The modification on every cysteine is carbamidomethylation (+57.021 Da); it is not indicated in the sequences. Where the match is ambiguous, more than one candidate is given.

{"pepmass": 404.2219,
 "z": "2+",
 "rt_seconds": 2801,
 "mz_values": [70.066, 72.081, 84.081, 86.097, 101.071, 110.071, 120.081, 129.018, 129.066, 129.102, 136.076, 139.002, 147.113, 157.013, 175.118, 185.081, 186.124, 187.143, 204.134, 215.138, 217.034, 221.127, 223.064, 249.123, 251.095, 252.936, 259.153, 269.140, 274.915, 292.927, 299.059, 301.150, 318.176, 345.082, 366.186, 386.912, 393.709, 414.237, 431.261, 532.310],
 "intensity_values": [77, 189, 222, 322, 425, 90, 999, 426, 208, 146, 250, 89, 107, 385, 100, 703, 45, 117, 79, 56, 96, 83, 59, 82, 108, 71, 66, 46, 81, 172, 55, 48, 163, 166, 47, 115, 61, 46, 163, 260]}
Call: GAFTLNGK
Match probability: 99%
PTMs: none | Elemental formula: C36H58N10O11 | Monoisotopic mass: 806.4287 Da | Precursor error: +0.7 ppm | Backbone bonds with an ion: 6 of 7 | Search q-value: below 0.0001 | From protein: P-type calcium transport ATPase (BATR1942_05620, A0ABN3ZBE9) | Position in protein: 359-366 | Stretches of unproven order: G1-A2
Peak identities: 84.08 imm(K-NH3) | 86.10 imm(L/I) | 101.07 a2 | 120.08 imm(F) | 129.07 b2 | 129.10 y1-H2O | 147.11 y1 | 186.12 y2-H2O | 187.14 int. TL-CO | 204.13 y2 | 215.14 int. TL | 221.13 int. FT-CO | 249.12 int. FT | 301.15 y3-NH3 | 318.18 y3 | 414.24 y4-NH3 | 431.26 y4 | 532.31 y5

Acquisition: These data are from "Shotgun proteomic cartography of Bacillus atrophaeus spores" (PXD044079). Organism: Bacillus atrophaeus ATCC 9372. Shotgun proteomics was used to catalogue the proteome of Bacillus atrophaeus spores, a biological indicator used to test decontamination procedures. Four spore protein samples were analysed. The sample: strain: ATCC 9372; material: spores; extract: SDS-PAGE single band, trypsin digest. Protease: trypsin. Analysis was carried out on Q Exactive HF.